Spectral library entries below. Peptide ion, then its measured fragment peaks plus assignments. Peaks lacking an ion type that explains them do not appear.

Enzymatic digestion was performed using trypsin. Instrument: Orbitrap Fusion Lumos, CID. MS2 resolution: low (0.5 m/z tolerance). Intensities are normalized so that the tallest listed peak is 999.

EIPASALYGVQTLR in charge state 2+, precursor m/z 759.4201
(389.06,91) [y3]
(517.13,107) [y4]
(551.02,77) [b6-H2O]
(616.28,99) [y5]
(638.13,999) [y12++]
(673.14,246) [y6]
(682.19,101) [b7]
(750.25,120) [precursor-H2O++]
(836.26,179) [y7]
(845.09,163) [b8]
(949.28,106) [y8]
(1257.49,88) [y12-H2O]
Certainty: 0.95

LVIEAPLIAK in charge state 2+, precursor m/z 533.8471
(185.16,149) [a2]
(213.23,254) [b2]
(427.74,658) [y8++]
(455.37,92) [b4]
(477.06,54) [y9++]
(524.60,125) [precursor-H2O++]
(525.99,49) [b5]
(541.15,109) [y5]
(612.20,162) [y6]
(741.23,288) [y7]
(742.25,22) [y7 M+1]
(849.32,33) [b8]
(854.27,999) [y8]
(953.26,23) [y9]
Certainty: 0.99

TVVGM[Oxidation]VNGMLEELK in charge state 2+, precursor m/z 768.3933
(500.15,53) [y4-H2O]
(518.11,89) [y4]
(618.67,193) [y11++]
(668.01,999) [y12++]
(717.25,64) [b7]
(744.28,62) [y6-H2O]
(756.12,73) [b8-H2O]
(759.17,133) [precursor-H2O++]
(819.34,128) [y7]
(887.36,97) [b9-H2O]
(905.20,114) [b9]
(933.22,216) [y8]
(1032.43,93) [y9]
(1161.44,223) [y10-H2O]
(1236.55,276) [y11]
(1335.44,70) [y12]
(1389.55,94) [b13]
Certainty: 0.99

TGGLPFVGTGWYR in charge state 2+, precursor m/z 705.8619
(301.19,136) [a4]
(329.14,145) [b4]
(338.06,32) [y2]
(541.58,353) [y9++]
(581.12,61) [y4]
(654.21,54) [b7-H2O]
(672.16,157) [b7]
(682.08,67) [y5]
(696.75,118) [precursor-H2O++]
(729.19,23) [b8]
(739.05,355) [y6]
(838.16,99) [y7]
(887.36,61) [b10]
(985.26,43) [y8]
(1073.34,23) [b11]
(1082.47,999) [y9]
Certainty: 0.99

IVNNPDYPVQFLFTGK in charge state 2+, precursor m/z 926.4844
(441.15,137) [b4]
(452.20,138) [y4]
(653.01,90) [b6]
(706.20,315) [y12++]
(712.17,225) [y6]
(798.20,57) [b7-H2O]
(799.25,265) [b7-NH3]
(1036.43,999) [y9]
(1037.61,51) [y9 M+1]
(1199.39,241) [y10]
(1270.49,69) [b11-NH3]
(1314.57,106) [y11]
(1400.83,96) [b12]
(1411.65,834) [y12]
(1525.74,131) [y13]
(1547.62,130) [b13]
(1677.70,128) [a15]
Certainty: 0.99

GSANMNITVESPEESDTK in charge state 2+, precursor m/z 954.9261
(443.95,34) [b5-NH3]
(450.02,60) [y4]
(557.02,35) [b6-H2O]
(670.04,76) [b7-H2O]
(671.07,206) [b7-NH3]
(671.95,26) [b7-NH3 M+1]
(688.18,129) [b7]
(772.20,145) [b8-NH3]
(789.13,82) [b8]
(805.17,384) [y7]
(806.24,31) [y7 M+1]
(847.18,28) [y15++]
(870.16,226) [b9-H2O]
(871.16,138) [b9-H2O M+1]
(888.17,150) [b9]
(892.18,756) [y8]
(945.87,59) [precursor-H2O++]
(999.26,133) [b10-H2O]
(1000.12,100) [b10-H2O M+1]
(1003.29,112) [y9-H2O]
(1017.23,159) [b10]
(1021.31,719) [y9]
(1104.35,131) [b11]
(1120.36,324) [y10]
(1121.34,33) [y10 M+1]
(1203.37,73) [y11-H2O]
(1221.50,999) [y11]
(1334.50,179) [y12]
(1448.66,149) [y13]
(1459.52,68) [b14]
(1579.71,35) [y14]
(1661.54,83) [b16]
(1762.46,25) [b17]
Certainty: 0.99